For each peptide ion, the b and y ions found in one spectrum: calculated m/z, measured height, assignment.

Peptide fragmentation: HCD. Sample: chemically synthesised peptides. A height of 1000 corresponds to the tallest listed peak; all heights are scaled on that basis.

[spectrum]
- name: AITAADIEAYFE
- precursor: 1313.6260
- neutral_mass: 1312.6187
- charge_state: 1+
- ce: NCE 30
m/z|I|ion
148.06|10|y1
185.13|97|b2
286.18|257|b3
295.13|124|y2
357.21|264|b4
428.25|280|b5
458.19|60|y3
529.23|15|y4
543.28|1000|b6
656.36|285|b7
771.36|13|y6
785.40|257|b8
856.44|217|b9
1019.50|27|b10

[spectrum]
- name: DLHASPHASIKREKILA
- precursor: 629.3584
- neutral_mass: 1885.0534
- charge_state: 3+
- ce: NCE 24
m/z|I|ion
203.14|84|y2
229.12|116|b2
366.18|418|b3
415.20|107|b8(2+)
437.21|202|b4
621.30|100|b6
681.91|194|y12(2+)
725.43|416|y13(2+)
760.95|1000|y14(2+)
785.93|155|b14(2+)
829.48|208|y15(2+)
842.47|120|b15(2+)

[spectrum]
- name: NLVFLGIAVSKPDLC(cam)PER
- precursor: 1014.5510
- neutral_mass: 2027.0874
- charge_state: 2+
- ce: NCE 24
m/z|I|ion
175.12|140|y1
228.13|151|b2
327.20|387|b3
401.21|172|y3
474.27|294|b4
561.24|119|y4
587.36|178|b5
644.38|261|b6
674.33|507|y5
721.38|241|y13(2+)
757.46|304|b7
777.92|132|y14(2+)
828.50|405|b8
851.45|389|y15(2+)
886.41|1000|y7
900.99|228|y16(2+)
927.57|228|b9
1101.54|780|y9
1200.60|423|y10
1271.64|707|y11
1354.77|288|b13
1384.73|173|y12
1441.75|653|y13
1554.83|189|y14
1627.89|79|b15
1701.90|203|y15

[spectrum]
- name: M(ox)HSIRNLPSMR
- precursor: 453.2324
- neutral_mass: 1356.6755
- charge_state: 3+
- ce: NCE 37
m/z|I|ion
175.12|1000|y1
245.63|150|y4(2+)
285.10|44|b2
306.16|43|y2
359.19|49|y6(2+)
393.19|202|y3
490.24|846|y4
493.78|181|y8(2+)
537.30|894|y9(2+)
592.29|212|b10(2+)
603.33|132|y5
605.83|274|y10(2+)
717.37|197|y6

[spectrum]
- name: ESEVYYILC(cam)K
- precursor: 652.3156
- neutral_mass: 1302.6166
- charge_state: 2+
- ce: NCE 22
m/z|I|ion
147.11|69|y1
217.08|77|b2
307.14|186|y2
346.12|203|b3
348.69|3|y5(2+)
420.23|284|y3
430.22|36|y6(2+)
445.19|109|b4
479.76|35|y7(2+)
533.31|289|y4
544.28|17|y8(2+)
587.79|15|y9(2+)
608.26|40|b5
696.37|668|y5
771.32|25|b6
859.44|1000|y6
884.40|24|b7
958.51|220|y7
997.49|12|b8
1087.55|110|y8
1157.52|8|b9
1174.58|19|y9

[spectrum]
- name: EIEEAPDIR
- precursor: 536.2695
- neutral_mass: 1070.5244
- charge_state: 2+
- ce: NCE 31
m/z|I|ion
175.12|134|y1
243.13|144|b2
250.65|261|y4(2+)
286.16|34|y5(2+)
288.20|1000|y2
372.18|43|b3
403.23|76|y3
471.75|48|y8(2+)
500.28|840|y4
501.22|13|b4
571.32|574|y5
700.36|506|y6
829.41|831|y7
942.49|13|y8

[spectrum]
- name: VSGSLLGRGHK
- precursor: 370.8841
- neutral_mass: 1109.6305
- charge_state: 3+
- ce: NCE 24
m/z|I|ion
147.11|48|y1
187.11|71|b2
284.17|5|y2
334.20|13|y6(2+)
341.19|5|y3
390.75|27|y7(2+)
434.26|39|y8(2+)
462.77|351|y9(2+)
506.29|1000|y10(2+)
554.32|69|y5
667.40|56|y6
780.48|10|y7

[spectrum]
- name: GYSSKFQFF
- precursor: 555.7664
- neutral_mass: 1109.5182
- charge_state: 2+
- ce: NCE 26
m/z|I|ion
166.09|570|y1
221.09|373|b2
308.12|104|b3
313.15|421|y2
395.16|11|b4
399.69|44|b7(2+)
441.21|29|y3
445.72|31|y7(2+)
473.23|51|b8(2+)
523.25|29|b5
527.26|16|y8(2+)
588.28|34|y4
670.32|65|b6
716.38|95|y5
798.38|478|b7
803.41|221|y6
890.44|1000|y7
945.45|373|b8

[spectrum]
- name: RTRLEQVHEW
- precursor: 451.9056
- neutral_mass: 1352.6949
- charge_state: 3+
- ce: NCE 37
m/z|I|ion
205.10|432|y1
207.63|80|b3(2+)
328.70|359|b5(2+)
392.72|1000|b6(2+)
442.26|815|b7(2+)
510.79|746|b8(2+)
575.31|198|b9(2+)
656.38|76|b5
784.44|102|b6
883.51|209|b7

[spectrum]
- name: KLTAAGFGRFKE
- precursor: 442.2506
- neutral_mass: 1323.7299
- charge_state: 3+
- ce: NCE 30
m/z|I|ion
148.06|468|y1
242.19|173|b2
271.67|9|b6(2+)
276.16|77|y2
343.23|45|b3
392.21|166|y6(2+)
414.27|166|b4
420.72|335|y7(2+)
423.22|42|y3
451.76|49|b9(2+)
456.24|630|y8(2+)
485.31|67|b5
491.76|491|y9(2+)
525.30|114|b10(2+)
542.28|1000|y10(2+)
579.32|37|y4
589.35|116|b11(2+)
598.82|565|y11(2+)
636.35|568|y5
783.41|202|y6
840.44|619|y7
911.47|523|y8
982.51|238|y9
1049.59|35|b10
1083.56|54|y10

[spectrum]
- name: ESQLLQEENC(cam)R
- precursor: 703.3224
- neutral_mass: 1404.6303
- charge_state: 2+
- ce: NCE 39
m/z|I|ion
175.12|308|y1
217.08|20|b2
335.15|119|y2
345.14|261|b3
449.19|307|y3
458.22|97|b4
578.24|417|y4
707.28|516|y5
835.34|853|y6
948.42|1000|y7
1061.50|415|y8

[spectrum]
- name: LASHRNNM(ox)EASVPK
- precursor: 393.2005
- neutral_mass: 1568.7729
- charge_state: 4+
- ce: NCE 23
m/z|I|ion
122.59|26|y2(2+)
147.11|56|y1
185.13|33|b2
215.64|31|y4(2+)
244.17|904|y2
314.15|167|b8(3+)
343.23|87|y3
357.17|544|b9(3+)
389.19|198|y7(2+)
397.21|145|b7(2+)
409.86|47|b11(3+)
430.27|591|y4
433.55|60|y11(3+)
462.56|158|y12(3+)
470.72|340|b8(2+)
486.24|547|y13(3+)
501.30|127|y5
535.25|1000|b9(2+)
570.76|168|b10(2+)
614.28|266|b11(2+)

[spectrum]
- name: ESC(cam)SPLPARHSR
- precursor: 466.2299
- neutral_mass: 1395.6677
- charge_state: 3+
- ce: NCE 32
m/z|I|ion
175.12|44|y1
200.11|1|y3(2+)
217.08|14|b2
262.15|7|y2
278.16|6|y4(2+)
313.68|6|y5(2+)
362.20|297|y6(2+)
377.11|4|b3
399.21|25|y3
418.75|70|y7(2+)
467.27|1000|y8(2+)
510.79|585|y9(2+)
590.80|276|y10(2+)
634.32|97|y11(2+)
723.40|33|y6